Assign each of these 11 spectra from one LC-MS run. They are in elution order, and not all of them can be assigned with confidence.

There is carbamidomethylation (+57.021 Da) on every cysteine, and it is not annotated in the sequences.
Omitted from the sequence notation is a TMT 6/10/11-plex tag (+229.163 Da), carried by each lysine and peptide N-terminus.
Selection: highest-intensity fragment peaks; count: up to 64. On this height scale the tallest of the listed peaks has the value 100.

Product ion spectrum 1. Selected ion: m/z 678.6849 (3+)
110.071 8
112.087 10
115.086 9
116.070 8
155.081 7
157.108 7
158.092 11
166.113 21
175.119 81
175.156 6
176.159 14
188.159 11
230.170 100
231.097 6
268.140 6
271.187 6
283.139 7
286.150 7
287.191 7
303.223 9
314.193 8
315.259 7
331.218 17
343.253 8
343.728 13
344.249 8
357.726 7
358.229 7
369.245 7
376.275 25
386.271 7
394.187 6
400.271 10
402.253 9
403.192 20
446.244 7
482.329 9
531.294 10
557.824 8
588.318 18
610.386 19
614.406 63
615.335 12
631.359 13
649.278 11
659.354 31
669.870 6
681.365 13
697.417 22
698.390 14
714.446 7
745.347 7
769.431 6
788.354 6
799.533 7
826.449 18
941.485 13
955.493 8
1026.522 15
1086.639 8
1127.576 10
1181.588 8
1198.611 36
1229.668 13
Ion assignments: 175.119 -> y1 +R, 331.218 -> y2 +R, 166.113 -> y2^2, 446.244 -> y3 +N(deam), 403.192 -> y6^2 +TEE, 386.271 -> b1 +R, 714.446 -> b4 +LQS, 357.726 -> b4^2, 557.824 -> b8^2, 1229.668 -> b9 +N(deam), 615.335 -> b9^2, 157.108 -> y1-H2O, 158.092 -> y1-NH3, 314.193 -> y2-NH3, 788.354 -> y6-NH3, 394.187 -> y6-H2O^2, 482.329 -> b2-NH3, 610.386 -> b3-NH3, 697.417 -> b4-NH3, 112.087 -> immonium R-NH3, 230.170 -> whole tag
Possible identities:
1. RLQSIGTEN(deam)TEEN(deam)RR [0.99]

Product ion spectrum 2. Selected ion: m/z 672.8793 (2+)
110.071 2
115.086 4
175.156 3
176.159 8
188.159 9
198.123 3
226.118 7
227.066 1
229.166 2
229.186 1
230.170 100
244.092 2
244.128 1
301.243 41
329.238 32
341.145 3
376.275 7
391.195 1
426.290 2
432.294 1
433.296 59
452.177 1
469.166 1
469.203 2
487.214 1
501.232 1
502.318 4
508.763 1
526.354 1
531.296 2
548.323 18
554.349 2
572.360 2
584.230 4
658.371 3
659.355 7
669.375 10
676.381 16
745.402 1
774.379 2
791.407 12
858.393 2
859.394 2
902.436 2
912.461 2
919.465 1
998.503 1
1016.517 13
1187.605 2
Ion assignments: 376.275 -> y1 +K, 433.296 -> y2 +G, 548.323 -> y3 +N(deam), 676.381 -> y4 +Q, 791.407 -> y5 +N(deam), 919.465 -> y6 +Q, 1016.517 -> y7 +P, 508.763 -> y7^2, 329.238 -> b1 +V, 426.290 -> b2 +P, 554.349 -> b3 +Q, 669.375 -> b4 +N(deam), 912.461 -> b6 +QN(deam), 531.296 -> y3-NH3, 658.371 -> y4-H2O, 659.355 -> y4-NH3, 774.379 -> y5-NH3, 902.436 -> y6-NH3, 301.243 -> a1, 526.354 -> a3, 198.123 -> int. PQ-CO, 226.118 -> int. PQ, 244.092 -> int. QN(deam), 341.145 -> int. PQN(deam), 469.203 -> int. PQN(deam)Q, 584.230 -> int. PQN(deam)QN(deam), 230.170 -> whole tag
Possible identities:
1. VPQN(deam)QN(deam)GK [0.99]

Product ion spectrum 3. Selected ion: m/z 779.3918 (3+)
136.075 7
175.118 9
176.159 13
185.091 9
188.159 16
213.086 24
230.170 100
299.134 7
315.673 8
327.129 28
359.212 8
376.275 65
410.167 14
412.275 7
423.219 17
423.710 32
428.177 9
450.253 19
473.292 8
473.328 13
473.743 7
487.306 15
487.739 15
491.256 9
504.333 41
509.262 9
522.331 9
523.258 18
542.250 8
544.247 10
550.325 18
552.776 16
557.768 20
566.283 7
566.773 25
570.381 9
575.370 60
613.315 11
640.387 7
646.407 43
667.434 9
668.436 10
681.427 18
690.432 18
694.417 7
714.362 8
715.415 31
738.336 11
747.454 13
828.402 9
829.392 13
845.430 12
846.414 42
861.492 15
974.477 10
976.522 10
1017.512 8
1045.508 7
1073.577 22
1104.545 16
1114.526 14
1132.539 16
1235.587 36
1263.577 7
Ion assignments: 376.275 -> y1 +K, 504.333 -> y2 +Q, 575.370 -> y3 +A, 646.407 -> y4 +A, 747.454 -> y5 +T, 861.492 -> y6 +N, 976.522 -> y7 +D, 1073.577 -> y8 +P, 359.212 -> b1 +E, 315.673 -> b3^2 +RN(deam), 846.414 -> b5 +TD, 423.710 -> b5^2, 974.477 -> b6 +Q, 487.739 -> b6^2, 1045.508 -> b7 +A, 523.258 -> b7^2, 1132.539 -> b8 +S, 566.773 -> b8^2, 1263.577 -> b9 +M, 738.336 -> b11^2 +PD, 487.306 -> y2-NH3, 613.315 -> b3-NH3, 714.362 -> b4-NH3, 828.402 -> b5-H2O, 829.392 -> b5-NH3, 1114.526 -> b8-H2O, 557.768 -> b8-H2O^2, 1017.512 -> a7, 1104.545 -> a8, 1235.587 -> a9, 185.091 -> int. PD-CO, 213.086 -> int. PD, 327.129 -> int. PDN, 428.177 -> int. PDNT, 230.170 -> whole tag
Possible identities:
1. ERN(deam)TDQASMPDNTAAQK [0.99]

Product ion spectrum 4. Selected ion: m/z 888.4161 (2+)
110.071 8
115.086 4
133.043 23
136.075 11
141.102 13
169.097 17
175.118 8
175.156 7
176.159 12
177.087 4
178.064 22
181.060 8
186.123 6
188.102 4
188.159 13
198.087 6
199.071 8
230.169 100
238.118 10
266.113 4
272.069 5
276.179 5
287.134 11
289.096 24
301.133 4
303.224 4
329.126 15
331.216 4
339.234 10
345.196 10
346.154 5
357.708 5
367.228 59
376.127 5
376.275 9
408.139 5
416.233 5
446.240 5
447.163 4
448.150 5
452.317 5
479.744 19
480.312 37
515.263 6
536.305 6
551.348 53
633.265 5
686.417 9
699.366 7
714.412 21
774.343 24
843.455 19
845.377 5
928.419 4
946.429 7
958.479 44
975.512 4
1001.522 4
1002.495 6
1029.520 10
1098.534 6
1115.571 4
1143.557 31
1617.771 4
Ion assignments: 376.275 -> y1 +K, 536.305 -> y2 +C, 699.366 -> y3 +Y, 1002.495 -> y6 +ATM, 345.196 -> b1 +N(deam), 774.343 -> b5, 845.377 -> b6 +A, 946.429 -> b7 +T, 928.419 -> b7-H2O, 446.240 -> a2, 133.043 -> immonium C(cam), 136.075 -> immonium Y, 230.169 -> whole tag
Possible identities:
1. N(deam)EGQDATMYCK [0.75]

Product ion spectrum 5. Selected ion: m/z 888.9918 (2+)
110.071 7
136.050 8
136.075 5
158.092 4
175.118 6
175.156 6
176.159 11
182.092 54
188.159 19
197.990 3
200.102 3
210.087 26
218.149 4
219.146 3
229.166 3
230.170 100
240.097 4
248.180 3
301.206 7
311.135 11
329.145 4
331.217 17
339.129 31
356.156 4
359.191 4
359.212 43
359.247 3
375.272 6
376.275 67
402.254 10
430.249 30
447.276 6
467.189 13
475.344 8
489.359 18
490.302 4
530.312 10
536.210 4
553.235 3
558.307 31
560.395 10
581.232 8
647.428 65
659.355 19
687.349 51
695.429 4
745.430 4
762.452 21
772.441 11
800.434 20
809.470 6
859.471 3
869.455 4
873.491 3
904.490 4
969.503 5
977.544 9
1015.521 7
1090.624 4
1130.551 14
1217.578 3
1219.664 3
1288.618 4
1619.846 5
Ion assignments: 376.275 -> y1 +K, 489.359 -> y2 +I, 560.395 -> y3 +A, 647.428 -> y4 +S, 762.452 -> y5 +N(deam), 977.544 -> y7 +SQ, 1090.624 -> y8 +L, 1219.664 -> y9 +E, 359.212 -> b1 +E, 430.249 -> b2 +A, 558.307 -> b3 +Q, 687.349 -> b4 +E, 800.434 -> b5 +L, 1015.521 -> b7 +SQ, 1130.551 -> b8 +N(deam), 1217.578 -> b9 +S, 1288.618 -> b10 +A, 359.247 -> y1-NH3, 745.430 -> y5-NH3, 873.491 -> y6-NH3, 869.455 -> b6-H2O, 331.217 -> a1, 402.254 -> a2, 530.312 -> a3, 659.355 -> a4, 772.441 -> a5, 200.102 -> int. AQ, 311.135 -> int. AQE-H2O, 329.145 -> int. AQE, 230.170 -> whole tag
Possible identities:
1. EAQELSQN(deam)SAIK [0.99]

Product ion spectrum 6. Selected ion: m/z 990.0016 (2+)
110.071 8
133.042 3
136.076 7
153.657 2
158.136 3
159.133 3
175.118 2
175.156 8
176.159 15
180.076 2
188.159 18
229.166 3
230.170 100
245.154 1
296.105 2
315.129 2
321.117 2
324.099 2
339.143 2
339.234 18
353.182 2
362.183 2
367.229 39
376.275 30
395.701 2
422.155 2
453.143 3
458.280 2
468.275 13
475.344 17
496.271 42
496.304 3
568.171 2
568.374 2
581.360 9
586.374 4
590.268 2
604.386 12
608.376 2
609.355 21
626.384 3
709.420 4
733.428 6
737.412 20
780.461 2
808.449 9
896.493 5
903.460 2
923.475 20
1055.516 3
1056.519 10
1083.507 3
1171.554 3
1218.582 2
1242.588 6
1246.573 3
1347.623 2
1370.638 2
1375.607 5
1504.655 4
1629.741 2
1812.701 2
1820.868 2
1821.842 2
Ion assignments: 376.275 -> y1 +K, 475.344 -> y2 +V, 604.386 -> y3 +E, 733.428 -> y4 +E, 896.493 -> y5 +Y, 1056.519 -> y6 +C, 1171.554 -> y7 +N(deam), 1242.588 -> y8 +A, 1370.638 -> y9 +Q, 367.229 -> b1 +H, 496.271 -> b2 +E, 609.355 -> b3 +L, 737.412 -> b4 +Q, 808.449 -> b5 +A, 923.475 -> b6 +N(deam), 1083.507 -> b7 +C, 1246.573 -> b8 +Y, 1375.607 -> b9 +E, 1504.655 -> b10 +E, 586.374 -> y3-H2O, 339.234 -> a1, 468.275 -> a2, 581.360 -> a3, 709.420 -> a4, 1055.516 -> a7, 1218.582 -> a8, 1347.623 -> a9, 296.105 -> int. CY-CO, 315.129 -> int. QAN(deam), 324.099 -> int. CY, 422.155 -> int. YEE, 453.143 -> int. CYE, 568.171 -> int. N(deam)CYE, 110.071 -> immonium H, 133.042 -> immonium C(cam), 136.076 -> immonium Y, 230.170 -> whole tag
Possible identities:
1. HELQAN(deam)CYEEVK [0.99]

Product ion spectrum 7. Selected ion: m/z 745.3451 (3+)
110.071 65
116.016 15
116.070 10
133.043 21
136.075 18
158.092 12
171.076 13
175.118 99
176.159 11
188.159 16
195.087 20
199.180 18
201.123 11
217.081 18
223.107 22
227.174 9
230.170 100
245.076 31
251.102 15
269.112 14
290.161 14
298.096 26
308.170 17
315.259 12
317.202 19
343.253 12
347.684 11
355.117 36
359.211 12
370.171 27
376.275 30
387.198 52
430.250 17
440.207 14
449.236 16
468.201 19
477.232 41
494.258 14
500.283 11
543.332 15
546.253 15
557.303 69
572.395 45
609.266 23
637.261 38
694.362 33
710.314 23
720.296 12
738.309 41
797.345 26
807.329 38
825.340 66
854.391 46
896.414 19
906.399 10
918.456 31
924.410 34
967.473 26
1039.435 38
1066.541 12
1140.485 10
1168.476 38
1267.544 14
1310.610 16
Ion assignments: 175.118 -> y1 +R, 387.198 -> y3 +PD, 500.283 -> y4 +I, 557.303 -> y5 +G, 694.362 -> y6 +H, 347.684 -> y6^2, 854.391 -> y7 +C, 967.473 -> y8 +I, 1066.541 -> y9 +V, 1310.610 -> y11 +N(deam)E, 317.202 -> b1 +S, 477.232 -> b2 +C, 637.261 -> b3 +C, 738.309 -> b4 +T, 825.340 -> b5 +S, 924.410 -> b6 +V, 1039.435 -> b7 +N(deam), 1168.476 -> b8 +E, 1267.544 -> b9 +V, 158.092 -> y1-NH3, 370.171 -> y3-NH3, 720.296 -> b4-H2O, 807.329 -> b5-H2O, 906.399 -> b6-H2O, 449.236 -> a2, 609.266 -> a3, 710.314 -> a4, 797.345 -> a5, 896.414 -> a6, 1140.485 -> a8, 195.087 -> int. HG, 217.081 -> int. N(deam)E-CO, 245.076 -> int. N(deam)E, 298.096 -> int. CH, 308.170 -> int. HGI, 355.117 -> int. CHG, 468.201 -> int. ICHG, 110.071 -> immonium H, 133.043 -> immonium C(cam), 230.170 -> whole tag
Possible identities:
1. SCCTSVN(deam)EVICHGIPDR [0.99]

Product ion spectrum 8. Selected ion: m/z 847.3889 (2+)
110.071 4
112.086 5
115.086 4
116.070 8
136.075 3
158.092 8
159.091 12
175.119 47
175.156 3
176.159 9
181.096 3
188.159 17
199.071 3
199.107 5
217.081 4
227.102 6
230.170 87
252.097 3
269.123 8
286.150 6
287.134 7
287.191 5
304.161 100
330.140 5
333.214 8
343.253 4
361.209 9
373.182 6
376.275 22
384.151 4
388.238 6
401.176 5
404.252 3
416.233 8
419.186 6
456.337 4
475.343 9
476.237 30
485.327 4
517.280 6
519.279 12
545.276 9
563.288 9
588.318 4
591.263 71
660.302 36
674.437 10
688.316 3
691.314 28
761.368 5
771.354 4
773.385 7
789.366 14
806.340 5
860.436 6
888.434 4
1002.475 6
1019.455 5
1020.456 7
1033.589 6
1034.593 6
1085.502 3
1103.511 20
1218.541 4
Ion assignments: 175.119 -> y1 +R, 304.161 -> y2 +E, 419.186 -> y3 +N(deam), 806.340 -> y6 +NWS, 1103.511 -> y9 +PTV, 1218.541 -> y10 +D, 361.209 -> b1 +M, 476.237 -> b2 +D, 591.263 -> b3 +D, 688.316 -> b4 +P, 789.366 -> b5 +T, 888.434 -> b6 +V, 1002.475 -> b7 +N, 158.092 -> y1-NH3, 286.150 -> y2-H2O, 287.134 -> y2-NH3, 401.176 -> y3-H2O, 1085.502 -> y9-H2O, 771.354 -> b5-H2O, 333.214 -> a1, 761.368 -> a5, 860.436 -> a6, 181.096 -> int. PT-H2O, 199.107 -> int. PT, 112.086 -> immonium R-NH3, 159.091 -> immonium W, 230.170 -> whole tag
Possible identities:
1. MDDPTVNWSN(deam)ER [0.98]

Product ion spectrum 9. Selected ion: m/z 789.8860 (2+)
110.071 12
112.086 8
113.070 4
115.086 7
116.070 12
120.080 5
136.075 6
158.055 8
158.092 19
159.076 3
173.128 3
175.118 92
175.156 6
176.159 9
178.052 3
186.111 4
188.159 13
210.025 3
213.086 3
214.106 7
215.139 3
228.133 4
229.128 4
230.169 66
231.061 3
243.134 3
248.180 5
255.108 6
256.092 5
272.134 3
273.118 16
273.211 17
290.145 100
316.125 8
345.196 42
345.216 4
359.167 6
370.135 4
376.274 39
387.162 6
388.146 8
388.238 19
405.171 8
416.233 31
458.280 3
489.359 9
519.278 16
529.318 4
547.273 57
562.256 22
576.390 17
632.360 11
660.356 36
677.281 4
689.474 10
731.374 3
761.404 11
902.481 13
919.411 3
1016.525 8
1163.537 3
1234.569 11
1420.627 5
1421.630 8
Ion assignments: 175.118 -> y1 +R, 290.145 -> y2 +D, 405.171 -> y3 +N(deam), 677.281 -> y6 +NAS, 919.411 -> y8 +EL, 1163.537 -> y10 +ML, 1234.569 -> y11 +A, 345.196 -> b1 +D, 416.233 -> b2 +A, 547.273 -> b3 +M, 660.356 -> b4 +L, 902.481 -> b6 +EL, 1016.525 -> b7 +N, 158.092 -> y1-NH3, 272.134 -> y2-H2O, 273.118 -> y2-NH3, 387.162 -> y3-H2O, 388.146 -> y3-NH3, 388.238 -> a2, 519.278 -> a3, 632.360 -> a4, 159.076 -> int. AS, 215.139 -> int. LE-CO, 228.133 -> int. LN, 231.061 -> int. N(deam)D, 243.134 -> int. LE, 112.086 -> immonium R-NH3, 230.169 -> whole tag
Possible identities:
1. DAMLELNASN(deam)DR [0.99]

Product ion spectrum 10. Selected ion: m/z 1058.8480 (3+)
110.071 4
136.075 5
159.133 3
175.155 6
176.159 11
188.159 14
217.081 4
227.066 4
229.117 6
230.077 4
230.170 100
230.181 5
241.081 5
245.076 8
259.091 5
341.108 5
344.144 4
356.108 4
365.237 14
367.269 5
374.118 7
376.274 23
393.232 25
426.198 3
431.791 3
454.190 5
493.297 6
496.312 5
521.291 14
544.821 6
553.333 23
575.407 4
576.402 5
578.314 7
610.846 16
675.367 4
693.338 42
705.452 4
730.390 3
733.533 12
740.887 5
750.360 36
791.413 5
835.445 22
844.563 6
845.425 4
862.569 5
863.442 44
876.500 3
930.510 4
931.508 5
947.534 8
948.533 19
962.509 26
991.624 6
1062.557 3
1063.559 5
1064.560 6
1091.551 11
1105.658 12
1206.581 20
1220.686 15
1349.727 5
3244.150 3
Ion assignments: 376.274 -> y1 +K, 733.533 -> y2 +K, 367.269 -> y2^2, 862.569 -> y3 +E, 431.791 -> y3^2, 991.624 -> y4 +E, 496.312 -> y4^2, 1105.658 -> y5 +N, 553.333 -> y5^2, 1220.686 -> y6 +N(deam), 610.846 -> y6^2, 1349.727 -> y7 +E, 675.367 -> y7^2, 740.887 -> y8^2 +M, 791.413 -> y9^2 +T, 393.232 -> b1 +Y, 521.291 -> b2 +Q, 578.314 -> b3 +G, 693.338 -> b4 +D, 750.360 -> b5 +G, 863.442 -> b6 +I, 962.509 -> b7 +V, 1091.551 -> b8 +E, 1206.581 -> b9 +D, 844.563 -> y3-H2O, 544.821 -> y5-NH3^2, 845.425 -> b6-H2O, 365.237 -> a1, 493.297 -> a2, 835.445 -> a6, 1063.559 -> a8, 217.081 -> int. ED-CO, 227.066 -> int. ED-H2O, 229.117 -> int. VE, 230.077 -> int. N(deam)N, 241.081 -> int. EE-H2O, 245.076 -> int. ED, 259.091 -> int. EE, 344.144 -> int. VED, 356.108 -> int. EDE-H2O, 374.118 -> int. EDE, 730.390 -> int. NEEK, 136.075 -> immonium Y, 230.170 -> whole tag, 1064.560 -> a8 isotope
Possible identities:
1. YQGDGIVEDEEETMEN(deam)NEEKK [0.98]

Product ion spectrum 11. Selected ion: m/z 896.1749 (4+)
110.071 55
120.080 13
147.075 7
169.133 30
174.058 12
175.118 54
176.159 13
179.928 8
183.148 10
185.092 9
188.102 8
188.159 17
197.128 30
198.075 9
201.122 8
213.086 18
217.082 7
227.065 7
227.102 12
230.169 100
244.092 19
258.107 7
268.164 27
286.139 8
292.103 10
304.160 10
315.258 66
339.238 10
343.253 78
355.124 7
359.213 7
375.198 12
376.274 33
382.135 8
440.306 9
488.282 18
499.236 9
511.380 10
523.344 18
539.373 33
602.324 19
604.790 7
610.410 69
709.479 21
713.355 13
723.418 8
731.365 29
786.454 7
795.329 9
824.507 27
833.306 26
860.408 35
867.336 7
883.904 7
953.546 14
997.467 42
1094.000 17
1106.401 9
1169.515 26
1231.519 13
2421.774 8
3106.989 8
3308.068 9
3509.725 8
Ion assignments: 175.118 -> y1 +R, 304.160 -> y2 +E, 375.198 -> y3 +A, 188.102 -> y3^2, 488.282 -> y4 +L, 602.324 -> y5 +N, 731.365 -> y6 +E, 860.408 -> y7 +E, 997.467 -> y8 +H, 499.236 -> y8^2, 1169.515 -> y10 +GD, 343.253 -> b1 +L, 440.306 -> b2 +P, 539.373 -> b3 +V, 610.410 -> b4 +A, 709.479 -> b5 +V, 824.507 -> b6 +N(deam), 953.546 -> b7 +E, 1094.000 -> b18^2, 713.355 -> y6-H2O, 315.258 -> a1, 511.380 -> a3, 169.133 -> int. PV-CO, 197.128 -> int. PV, 244.092 -> int. EN, 258.107 -> int. EQ, 268.164 -> int. PVA, 286.139 -> int. AVN(deam), 382.135 -> int. DHE, 110.071 -> immonium H, 230.169 -> whole tag
Possible identities:
1. LPVAVN(deam)EQTGN(deam)GERDEMDLLGDHEENLAER [0.95]

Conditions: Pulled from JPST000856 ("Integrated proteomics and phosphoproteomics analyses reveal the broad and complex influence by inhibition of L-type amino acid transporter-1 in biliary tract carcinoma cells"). organism=Homo sapiens. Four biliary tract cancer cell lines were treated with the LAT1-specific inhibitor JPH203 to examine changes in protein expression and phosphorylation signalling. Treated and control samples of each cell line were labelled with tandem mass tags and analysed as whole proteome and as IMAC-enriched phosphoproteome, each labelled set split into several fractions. Sample details: strain: KKU-100; material: biliary tract cancer cells; extract: whole proteome. Digested with trypsin. MS/MS acquired on Q Exactive.